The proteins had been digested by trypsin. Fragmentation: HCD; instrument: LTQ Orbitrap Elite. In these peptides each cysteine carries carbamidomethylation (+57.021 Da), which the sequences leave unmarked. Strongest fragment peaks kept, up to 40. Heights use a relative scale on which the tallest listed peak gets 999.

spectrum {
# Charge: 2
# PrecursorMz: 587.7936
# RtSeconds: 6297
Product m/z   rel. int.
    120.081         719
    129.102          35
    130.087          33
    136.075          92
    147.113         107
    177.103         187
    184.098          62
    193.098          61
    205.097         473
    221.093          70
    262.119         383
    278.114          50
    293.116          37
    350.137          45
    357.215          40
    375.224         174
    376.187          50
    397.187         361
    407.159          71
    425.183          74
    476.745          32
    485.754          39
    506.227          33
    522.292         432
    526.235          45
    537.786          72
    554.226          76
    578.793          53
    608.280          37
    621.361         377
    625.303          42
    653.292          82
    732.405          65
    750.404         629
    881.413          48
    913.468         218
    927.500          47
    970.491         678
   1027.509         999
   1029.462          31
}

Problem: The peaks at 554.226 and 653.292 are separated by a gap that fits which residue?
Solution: The peaks are 99.066 apart, matching valine (V) with residue mass 99.068.

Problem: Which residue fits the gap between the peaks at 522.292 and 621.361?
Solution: The two peaks differ by 99.069; this matches valine (V), residue mass 99.068.

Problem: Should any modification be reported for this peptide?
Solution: Yes. Present: succinylation on K8.

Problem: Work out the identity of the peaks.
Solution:
- Imm-F, 120.081
- y1-H2O, 129.102
- y1-NH3, 130.087
- Imm-Y, 136.075
- y1, 147.113
- a2, 177.103
- internal GY-CO, 193.098
- b2, 205.097
- internal GY, 221.093
- b3, 262.119
- internal GGY, 278.114
- internal GYE, 350.137
- y2-H2O, 357.215
- y2, 375.224
- internal FK[+100.0160], 376.187
- a4, 397.187
- internal GGYE, 407.159
- b4, 425.183
- y7-H2O 2+, 476.745
- b8-NH3 2+, 506.227
- y3, 522.292
- b5, 554.226
- prec-H2O 2+, 578.793
- y4, 621.361
- a6, 625.303
- b6, 653.292
- y5, 750.404
- y6, 913.468
- y7, 970.491
- y8, 1027.509

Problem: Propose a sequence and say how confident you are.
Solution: FGGYEVFK[+100.0160]K
Chance of being right: 99%
Not ruled out: n/a

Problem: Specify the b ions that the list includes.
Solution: b2, b3, b4, b5 and b6.